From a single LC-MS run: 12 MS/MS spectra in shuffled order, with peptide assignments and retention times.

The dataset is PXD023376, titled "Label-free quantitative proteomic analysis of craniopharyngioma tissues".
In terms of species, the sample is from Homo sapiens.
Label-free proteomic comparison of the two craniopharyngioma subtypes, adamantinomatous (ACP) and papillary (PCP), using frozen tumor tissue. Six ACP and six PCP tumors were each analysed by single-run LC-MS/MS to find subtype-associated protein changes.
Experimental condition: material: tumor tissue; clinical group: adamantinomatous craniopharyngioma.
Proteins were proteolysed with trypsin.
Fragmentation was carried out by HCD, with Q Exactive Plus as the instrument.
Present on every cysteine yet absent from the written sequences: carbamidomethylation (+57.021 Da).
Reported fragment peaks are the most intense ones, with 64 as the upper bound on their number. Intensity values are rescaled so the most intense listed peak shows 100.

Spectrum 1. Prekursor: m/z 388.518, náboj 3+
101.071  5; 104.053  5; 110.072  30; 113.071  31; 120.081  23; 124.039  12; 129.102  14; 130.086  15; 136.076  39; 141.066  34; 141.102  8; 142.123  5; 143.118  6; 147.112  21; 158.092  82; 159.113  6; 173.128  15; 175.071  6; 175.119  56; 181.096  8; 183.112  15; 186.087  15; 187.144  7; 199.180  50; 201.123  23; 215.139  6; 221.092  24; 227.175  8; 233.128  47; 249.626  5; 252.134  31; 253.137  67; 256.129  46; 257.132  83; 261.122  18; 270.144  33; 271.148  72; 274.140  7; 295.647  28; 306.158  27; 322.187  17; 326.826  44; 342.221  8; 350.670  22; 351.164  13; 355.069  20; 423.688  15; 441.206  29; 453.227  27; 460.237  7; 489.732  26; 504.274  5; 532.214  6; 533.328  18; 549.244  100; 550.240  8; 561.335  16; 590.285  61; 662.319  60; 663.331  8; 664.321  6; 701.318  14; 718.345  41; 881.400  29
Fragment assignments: y1 = 175.119; y2 = 322.187; y3 = 453.227; y4 = 590.285; y4(2+) = 295.647; y5 = 718.345; y6 = 881.400; y6(2+) = 441.206; y7(2+) = 489.732; y7(3+) = 326.826; b2 = 186.087; y5-NH3 = 701.318; y5-NH3(2+) = 351.164; a2 = 158.092; imm(Q) = 101.071; imm(M) = 104.053; imm(H) = 110.072; imm(F) = 120.081; imm(Y) = 136.076
Leading candidate: NAPYQHMFR
Estimated probability: 0.99
Recorded at 33.3 min

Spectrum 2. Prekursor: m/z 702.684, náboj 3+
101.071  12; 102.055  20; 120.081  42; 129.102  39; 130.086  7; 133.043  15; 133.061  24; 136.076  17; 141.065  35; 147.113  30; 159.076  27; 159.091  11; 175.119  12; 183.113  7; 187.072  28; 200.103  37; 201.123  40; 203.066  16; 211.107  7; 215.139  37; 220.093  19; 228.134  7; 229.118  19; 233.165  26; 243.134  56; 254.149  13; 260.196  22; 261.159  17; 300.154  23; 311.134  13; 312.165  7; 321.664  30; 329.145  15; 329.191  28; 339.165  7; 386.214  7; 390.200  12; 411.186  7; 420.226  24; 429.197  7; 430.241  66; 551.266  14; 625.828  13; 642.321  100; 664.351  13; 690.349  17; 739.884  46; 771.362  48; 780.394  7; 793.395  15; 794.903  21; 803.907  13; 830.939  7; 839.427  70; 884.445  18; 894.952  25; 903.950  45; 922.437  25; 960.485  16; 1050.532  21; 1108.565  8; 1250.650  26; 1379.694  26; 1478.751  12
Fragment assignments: y1 = 147.113; y2 = 260.196; y3 = 420.226; y4 = 551.266; y5 = 664.351; y6 = 793.395; y7 = 922.437; y8 = 1050.532; y10 = 1250.650; y10(2+) = 625.828; y11 = 1379.694; y11(2+) = 690.349; y12 = 1478.751; y12(2+) = 739.884; y13(2+) = 803.907; y14(2+) = 839.427; y15(2+) = 903.950; y16(2+) = 960.485; b2 = 187.072; b3 = 300.154; b4 = 429.197; y1-H2O = 129.102; y1-NH3 = 130.086; y13-H2O(2+) = 794.903; y15-H2O(2+) = 894.952; b4-H2O = 411.186; a2 = 159.076; EAQ-H2O internal = 311.134; EAQ internal = 329.145; imm(Q) = 101.071; imm(E) = 102.055; imm(C(cam)) = 133.043
Leading candidate: ADLEAQVESLKEELMCLK
Estimated probability: 0.99
Recorded at 190.5 min

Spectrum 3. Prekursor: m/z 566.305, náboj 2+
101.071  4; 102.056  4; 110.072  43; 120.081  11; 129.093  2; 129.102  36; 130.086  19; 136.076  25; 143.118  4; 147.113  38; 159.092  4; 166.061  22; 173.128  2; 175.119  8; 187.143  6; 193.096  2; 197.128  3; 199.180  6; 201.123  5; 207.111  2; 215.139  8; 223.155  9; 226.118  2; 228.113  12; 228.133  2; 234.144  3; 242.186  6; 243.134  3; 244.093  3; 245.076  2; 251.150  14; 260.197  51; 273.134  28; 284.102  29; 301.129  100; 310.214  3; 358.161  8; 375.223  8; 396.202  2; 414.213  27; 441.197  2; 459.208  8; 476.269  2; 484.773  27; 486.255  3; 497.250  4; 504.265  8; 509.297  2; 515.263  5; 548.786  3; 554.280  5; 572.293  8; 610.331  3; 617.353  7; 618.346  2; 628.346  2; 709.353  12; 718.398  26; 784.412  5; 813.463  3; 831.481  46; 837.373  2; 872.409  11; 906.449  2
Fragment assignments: y1 = 147.113; y2 = 260.197; y3 = 375.223; y4 = 504.265; y5 = 617.353; y6 = 718.398; y7 = 831.481; y8(2+) = 484.773; b2 = 301.129; b3 = 414.213; b4 = 515.263; b5 = 628.346; b7 = 872.409; y1-H2O = 129.102; y1-NH3 = 130.086; y2-H2O = 242.186; y4-H2O = 486.255; y7-H2O = 813.463; b3-H2O = 396.202; b4-H2O = 497.250; b5-H2O = 610.331; a2 = 273.134; LT-CO internal = 187.143; LT-H2O internal = 197.128; LT internal = 215.139; HL-CO internal = 223.155; IE internal = 243.134; ED internal = 245.076; HL internal = 251.150; IED internal = 358.161; TIED internal = 459.208; imm(E) = 102.056; imm(H) = 110.072; imm(Y) = 136.076
Leading candidate: YHLTIEDLK
Estimated probability: 0.99
Recorded at 55.6 min

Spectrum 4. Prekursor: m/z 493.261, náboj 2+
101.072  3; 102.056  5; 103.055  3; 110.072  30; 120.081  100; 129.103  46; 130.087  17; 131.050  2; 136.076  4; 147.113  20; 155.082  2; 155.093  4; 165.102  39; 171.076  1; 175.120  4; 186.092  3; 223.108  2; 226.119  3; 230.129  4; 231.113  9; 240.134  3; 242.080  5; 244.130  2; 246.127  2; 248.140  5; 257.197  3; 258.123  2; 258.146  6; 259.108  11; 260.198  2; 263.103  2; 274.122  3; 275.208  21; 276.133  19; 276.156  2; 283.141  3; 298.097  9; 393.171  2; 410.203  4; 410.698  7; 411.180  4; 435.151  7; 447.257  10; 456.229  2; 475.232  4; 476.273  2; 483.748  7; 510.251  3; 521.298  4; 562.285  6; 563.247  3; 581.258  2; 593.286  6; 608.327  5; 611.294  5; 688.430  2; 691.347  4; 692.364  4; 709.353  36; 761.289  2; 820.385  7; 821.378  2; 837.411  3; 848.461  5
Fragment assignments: y1 = 147.113; y2 = 276.156; y4 = 476.273; y6 = 688.430; y7 = 848.461; b2 = 298.097; b3 = 411.180; b4 = 510.251; b5 = 611.294; y1-H2O = 129.103; y1-NH3 = 130.087; y2-H2O = 258.146; y4-NH3(2+) = 230.129; b3-H2O = 393.171; b5-H2O = 593.286; b6-H2O = 692.364; imm(E) = 102.056; imm(H) = 110.072
Leading candidate: HCLVTVEK
Estimated probability: 0.99
Recorded at 25.2 min

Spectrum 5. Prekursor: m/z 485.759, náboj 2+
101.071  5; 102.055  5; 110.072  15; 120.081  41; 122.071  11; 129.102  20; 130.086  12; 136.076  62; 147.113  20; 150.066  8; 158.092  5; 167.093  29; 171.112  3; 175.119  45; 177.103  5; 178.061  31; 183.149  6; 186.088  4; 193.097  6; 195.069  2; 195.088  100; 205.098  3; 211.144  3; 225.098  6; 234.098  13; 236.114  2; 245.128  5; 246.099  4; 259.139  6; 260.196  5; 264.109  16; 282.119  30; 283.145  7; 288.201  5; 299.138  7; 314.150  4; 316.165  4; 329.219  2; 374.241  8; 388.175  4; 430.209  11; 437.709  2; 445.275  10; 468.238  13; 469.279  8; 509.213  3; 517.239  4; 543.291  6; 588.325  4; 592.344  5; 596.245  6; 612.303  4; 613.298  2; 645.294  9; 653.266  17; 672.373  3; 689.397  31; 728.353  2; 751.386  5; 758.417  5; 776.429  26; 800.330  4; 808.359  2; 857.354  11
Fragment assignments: y1 = 147.113; y2 = 260.196; y3 = 374.241; y4 = 445.275; y5 = 592.344; y6 = 689.397; y7 = 776.429; b2 = 195.088; b3 = 282.119; y1-H2O = 129.102; y1-NH3 = 130.086; y6-NH3 = 672.373; y7-H2O = 758.417; b3-H2O = 264.109; a2 = 167.093; AN-CO internal = 158.092; AN internal = 186.088; HS internal = 225.098; PF internal = 245.128; PFA internal = 316.165; PFAN internal = 430.209; PFANL internal = 543.291; imm(H) = 110.072; imm(F) = 120.081
Leading candidate: GHSPFANLK
Estimated probability: 0.99
Recorded at 30.2 min

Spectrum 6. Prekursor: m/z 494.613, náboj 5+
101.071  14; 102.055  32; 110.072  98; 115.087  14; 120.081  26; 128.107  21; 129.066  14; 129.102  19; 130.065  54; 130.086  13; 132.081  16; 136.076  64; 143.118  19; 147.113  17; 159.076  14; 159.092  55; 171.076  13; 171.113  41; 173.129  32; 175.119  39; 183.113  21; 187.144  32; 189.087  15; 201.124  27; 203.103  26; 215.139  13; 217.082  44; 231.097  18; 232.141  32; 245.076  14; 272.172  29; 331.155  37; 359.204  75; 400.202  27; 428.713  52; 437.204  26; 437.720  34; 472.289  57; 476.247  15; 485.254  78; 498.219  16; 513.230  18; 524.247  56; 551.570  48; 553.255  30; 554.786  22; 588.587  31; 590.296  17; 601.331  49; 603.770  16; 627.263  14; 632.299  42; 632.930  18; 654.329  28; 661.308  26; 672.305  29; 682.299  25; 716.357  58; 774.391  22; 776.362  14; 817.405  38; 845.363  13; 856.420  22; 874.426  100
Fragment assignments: y1 = 175.119; y2 = 232.141; y4 = 524.247; y5 = 661.308; y5(2+) = 331.155; y6 = 774.391; y10(2+) = 603.770; y11(2+) = 672.305; y13(3+) = 513.230; y14(3+) = 551.570; y16(3+) = 632.930; b2 = 201.124; b2-H2O = 183.113; a2 = 173.129; imm(E) = 102.055; imm(H) = 110.072; imm(Y) = 136.076; imm(W) = 159.092
Leading candidate: VTEGWDEDGHHSEESLHYEGR
Estimated probability: 0.99
Apparently also in the isolation window: LGTDEISPR, charge 2, m/z 494.26; its peaks: b2 = 171.113; y2 = 272.172; y3 = 359.204; y4 = 472.289; y5 = 601.331; y6 = 716.357; y7 = 817.405; y8 = 874.426
Recorded at 34.6 min

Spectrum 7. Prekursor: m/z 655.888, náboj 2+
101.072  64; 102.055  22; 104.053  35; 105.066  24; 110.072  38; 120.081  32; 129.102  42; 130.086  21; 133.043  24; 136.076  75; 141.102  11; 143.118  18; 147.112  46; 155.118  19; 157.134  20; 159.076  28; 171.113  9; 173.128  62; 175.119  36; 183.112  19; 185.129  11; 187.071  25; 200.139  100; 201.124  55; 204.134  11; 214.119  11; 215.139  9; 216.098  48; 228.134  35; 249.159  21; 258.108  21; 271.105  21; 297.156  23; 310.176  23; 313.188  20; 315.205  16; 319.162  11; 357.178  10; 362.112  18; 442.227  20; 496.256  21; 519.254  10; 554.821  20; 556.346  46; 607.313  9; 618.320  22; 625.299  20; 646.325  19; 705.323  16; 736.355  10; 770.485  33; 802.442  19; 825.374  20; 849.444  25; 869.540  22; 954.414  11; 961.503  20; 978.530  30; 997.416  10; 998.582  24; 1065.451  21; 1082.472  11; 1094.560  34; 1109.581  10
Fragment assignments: y1 = 147.112; y5 = 556.346; y7 = 770.485; y8 = 869.540; y9 = 998.582; b2 = 185.129; b3 = 313.188; b4 = 442.227; y1-H2O = 129.102; y1-NH3 = 130.086; y10-H2O(2+) = 554.821; a2 = 157.134; imm(Q) = 101.072; imm(E) = 102.055
Leading candidate: LAQEVLTPAQIK
Estimated probability: 0.99
Recorded at 70.4 min

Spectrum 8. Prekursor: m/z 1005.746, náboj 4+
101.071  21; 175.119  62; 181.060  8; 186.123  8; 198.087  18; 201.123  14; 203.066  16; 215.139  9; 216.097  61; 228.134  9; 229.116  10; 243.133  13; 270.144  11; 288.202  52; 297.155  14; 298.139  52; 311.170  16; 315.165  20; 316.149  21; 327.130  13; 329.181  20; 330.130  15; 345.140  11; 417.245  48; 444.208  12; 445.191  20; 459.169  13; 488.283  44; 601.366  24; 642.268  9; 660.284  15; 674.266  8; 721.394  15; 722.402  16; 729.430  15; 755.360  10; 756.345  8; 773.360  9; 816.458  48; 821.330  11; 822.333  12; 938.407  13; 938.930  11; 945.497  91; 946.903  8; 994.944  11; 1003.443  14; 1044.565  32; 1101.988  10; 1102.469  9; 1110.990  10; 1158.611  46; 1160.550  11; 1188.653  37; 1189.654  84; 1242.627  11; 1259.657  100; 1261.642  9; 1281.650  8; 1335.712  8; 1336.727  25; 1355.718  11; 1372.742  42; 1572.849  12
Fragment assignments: y1 = 175.119; y2 = 288.202; y3 = 417.245; y4 = 488.283; y5 = 601.366; y6 = 729.430; y7 = 816.458; y8 = 945.497; y9 = 1044.565; y10 = 1158.611; y11 = 1259.657; y12 = 1372.742; y14 = 1572.849; b2 = 203.066; b3 = 316.149; b4 = 445.191; b6 = 660.284; b7 = 773.360; b9 = 1003.443; b17(2+) = 946.903; b20(2+) = 1110.990; b21(2+) = 1160.550; y11-NH3 = 1242.627; y12-NH3 = 1355.718; b3-H2O = 298.139; b6-H2O = 642.268; b7-H2O = 755.360; b7-NH3 = 756.345; b17-NH3(2+) = 938.407; b18-NH3(2+) = 994.944; b20-H2O(2+) = 1101.988; b20-NH3(2+) = 1102.469; NT-H2O internal = 198.087; SL internal = 201.123; TL internal = 215.139; NT internal = 216.097; QV internal = 228.134; VE internal = 229.116; LE internal = 243.133; SQV-H2O internal = 297.155; NTL-H2O internal = 311.170; SQV internal = 315.165; ENT-H2O internal = 327.130; NTL internal = 329.181; ENT internal = 345.140; SLEN internal = 444.208; imm(Q) = 101.071
Leading candidate: DSLENTLTESEAHYSSQLSQVQSLITNVESQLAEIR
Estimated probability: 0.99
Recorded at 248.2 min

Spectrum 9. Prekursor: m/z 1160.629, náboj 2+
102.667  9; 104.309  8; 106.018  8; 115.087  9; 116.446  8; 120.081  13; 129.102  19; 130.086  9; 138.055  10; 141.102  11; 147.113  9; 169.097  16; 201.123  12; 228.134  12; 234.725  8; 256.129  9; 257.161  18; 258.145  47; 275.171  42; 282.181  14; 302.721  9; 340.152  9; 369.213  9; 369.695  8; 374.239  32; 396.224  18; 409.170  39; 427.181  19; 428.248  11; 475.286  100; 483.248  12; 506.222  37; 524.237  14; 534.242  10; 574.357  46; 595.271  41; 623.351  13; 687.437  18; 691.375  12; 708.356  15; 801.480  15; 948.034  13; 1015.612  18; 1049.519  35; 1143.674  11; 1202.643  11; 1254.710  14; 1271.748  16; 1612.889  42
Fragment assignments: y1 = 147.113; y2 = 275.171; y3 = 374.239; y4 = 475.286; y5 = 574.357; y6 = 687.437; y7 = 801.480; y9 = 1015.612; y10 = 1143.674; y11 = 1271.748; y14 = 1612.889; b3 = 340.152; b4 = 427.181; b5 = 524.237; b6 = 595.271; b7 = 708.356; b10 = 1049.519; y1-H2O = 129.102; y1-NH3 = 130.086; y2-H2O = 257.161; y2-NH3 = 258.145; y11-NH3 = 1254.710; b4-H2O = 409.170; b5-H2O = 506.222; PA-CO internal = 141.102; PA internal = 169.097; VT internal = 201.123; LN internal = 228.134; SPA internal = 256.129; PAL internal = 282.181; SPAL internal = 369.213; PALN internal = 396.224; NIVT internal = 428.248; PALNNL internal = 623.351
Leading candidate: [Gln->pyro-Glu]-QEVSPALNNLQQTLNIVTVQK
Estimated probability: 0.99
Recorded at 224.8 min

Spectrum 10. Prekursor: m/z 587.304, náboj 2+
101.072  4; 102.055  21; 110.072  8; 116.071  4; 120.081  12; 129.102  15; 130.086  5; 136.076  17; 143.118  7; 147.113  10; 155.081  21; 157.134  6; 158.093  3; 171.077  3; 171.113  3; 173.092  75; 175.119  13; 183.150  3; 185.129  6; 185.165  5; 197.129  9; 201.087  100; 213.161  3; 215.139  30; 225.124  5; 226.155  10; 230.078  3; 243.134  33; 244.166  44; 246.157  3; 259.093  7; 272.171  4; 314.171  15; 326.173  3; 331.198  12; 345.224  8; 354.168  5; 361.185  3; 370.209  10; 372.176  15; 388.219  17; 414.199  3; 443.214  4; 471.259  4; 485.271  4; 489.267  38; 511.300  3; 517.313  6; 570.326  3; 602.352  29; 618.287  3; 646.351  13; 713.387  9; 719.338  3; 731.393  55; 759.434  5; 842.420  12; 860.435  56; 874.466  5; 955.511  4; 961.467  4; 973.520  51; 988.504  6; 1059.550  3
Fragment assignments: y1 = 147.113; y2 = 244.166; y3 = 331.198; y4 = 388.219; y5 = 489.267; y6 = 602.352; y7 = 731.393; y8 = 860.435; y9 = 973.520; b2 = 201.087; b3 = 314.171; b4 = 443.214; y1-H2O = 129.102; y1-NH3 = 130.086; y2-H2O = 226.155; y4-H2O = 370.209; y5-H2O = 471.259; y7-H2O = 713.387; y8-H2O = 842.420; y9-H2O = 955.511; a2 = 173.092; IT-H2O internal = 197.129; IT internal = 215.139; EL-H2O internal = 225.124; EL internal = 243.134; EE internal = 259.093; ELE-H2O internal = 354.168; ELE internal = 372.176; imm(E) = 102.055
Leading candidate: AELEEITGSPK
Estimated probability: 0.99
Recorded at 43.3 min

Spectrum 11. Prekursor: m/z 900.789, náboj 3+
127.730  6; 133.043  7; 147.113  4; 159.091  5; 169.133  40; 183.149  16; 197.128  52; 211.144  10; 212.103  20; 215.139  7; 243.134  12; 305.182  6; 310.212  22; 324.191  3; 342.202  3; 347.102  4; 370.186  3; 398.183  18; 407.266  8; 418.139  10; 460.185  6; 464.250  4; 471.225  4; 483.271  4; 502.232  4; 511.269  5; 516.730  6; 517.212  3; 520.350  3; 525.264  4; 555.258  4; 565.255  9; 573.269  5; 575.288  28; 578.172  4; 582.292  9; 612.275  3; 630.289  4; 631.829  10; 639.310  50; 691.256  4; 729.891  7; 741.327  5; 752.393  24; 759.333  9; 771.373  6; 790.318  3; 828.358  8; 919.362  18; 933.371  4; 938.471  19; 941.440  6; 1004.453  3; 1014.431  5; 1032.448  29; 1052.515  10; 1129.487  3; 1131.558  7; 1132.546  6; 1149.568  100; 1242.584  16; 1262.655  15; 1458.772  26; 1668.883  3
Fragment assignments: y1 = 147.113; y3 = 305.182; y5 = 525.264; y6 = 582.292; y7 = 639.310; y8 = 752.393; y9 = 938.471; y10 = 1052.515; y11 = 1149.568; y11(2+) = 575.288; y12 = 1262.655; y12(2+) = 631.829; y14 = 1458.772; y14(2+) = 729.891; b2 = 243.134; b3 = 342.202; b4 = 502.232; b5 = 573.269; b6 = 630.289; b7 = 759.333; b8 = 919.362; b9 = 1032.448; b11 = 1242.584; y11-H2O = 1131.558; y11-NH3 = 1132.546; b3-H2O = 324.191; b5-H2O = 555.258; b6-H2O = 612.275; b7-H2O = 741.327; b9-H2O = 1014.431; a2 = 215.139; a9 = 1004.453; PV-CO internal = 169.133; LP-CO internal = 183.149; PV internal = 197.128; LP internal = 211.144; PN internal = 212.103; LPV internal = 310.212; GEC internal = 347.102; PNW internal = 398.183; PLPV internal = 407.266; CAGE internal = 418.139; GECL internal = 460.185; LPNW internal = 511.269; PLPVL internal = 520.350; imm(C(cam)) = 133.043; imm(W) = 159.091
Leading candidate: ELVCAGECLPLPVLPNWIGGGYGTK
Estimated probability: 0.99
Recorded at 235.9 min

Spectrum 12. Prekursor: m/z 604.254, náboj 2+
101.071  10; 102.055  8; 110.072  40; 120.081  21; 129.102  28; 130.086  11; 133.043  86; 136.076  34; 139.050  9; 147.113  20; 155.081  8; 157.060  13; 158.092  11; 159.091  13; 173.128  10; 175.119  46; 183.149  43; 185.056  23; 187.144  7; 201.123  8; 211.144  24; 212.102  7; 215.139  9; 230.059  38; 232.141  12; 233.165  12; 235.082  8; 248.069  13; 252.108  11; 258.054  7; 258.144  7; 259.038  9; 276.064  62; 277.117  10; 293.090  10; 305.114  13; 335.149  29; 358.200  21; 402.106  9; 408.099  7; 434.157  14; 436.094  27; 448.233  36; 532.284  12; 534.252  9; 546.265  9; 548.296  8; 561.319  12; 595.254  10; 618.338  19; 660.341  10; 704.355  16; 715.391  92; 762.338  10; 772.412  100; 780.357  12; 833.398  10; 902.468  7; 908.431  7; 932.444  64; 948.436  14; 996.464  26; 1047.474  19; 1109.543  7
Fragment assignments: y1 = 175.119; y2 = 335.149; y3 = 448.233; y4 = 561.319; y5 = 618.338; y6 = 715.391; y6(2+) = 358.200; y7 = 772.412; y8 = 932.444; y9 = 1047.474; b2 = 276.064; b3 = 436.094; y1-NH3 = 158.092; b2-H2O = 258.054; a1 = 133.043; a2 = 248.069; a3 = 408.099; precursor-H2O(2+) = 595.254; GP internal = 155.081; GPG internal = 212.102
Leading candidate: CDCGPGLLCR
Estimated probability: 0.99
Recorded at 43.2 min